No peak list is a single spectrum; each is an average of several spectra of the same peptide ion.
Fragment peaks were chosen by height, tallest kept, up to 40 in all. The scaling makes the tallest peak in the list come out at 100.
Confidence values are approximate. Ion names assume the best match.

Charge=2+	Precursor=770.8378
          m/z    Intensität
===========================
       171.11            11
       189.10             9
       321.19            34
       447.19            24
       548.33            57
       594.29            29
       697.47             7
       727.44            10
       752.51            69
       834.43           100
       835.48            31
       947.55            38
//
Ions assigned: a2 at 189.10; y3 at 321.19; b4 at 447.19; b5 at 594.29; y8 at 834.43; y8 isotope at 835.48; y9 at 947.55
Ranking:
* TDDDM[+15.9949]ITSVPESSK, highly likely
Elemental formula: C61H101N15O29S | Explained intensity: 63% | Bonds covered: 4 of 13 | Order taken from the database: T1-D4, T7-E11, S12-K14

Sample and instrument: The sample is from Zea mays. Fragmentation type: HCD. Fragment masses are of low resolution, good to about 0.5 m/z.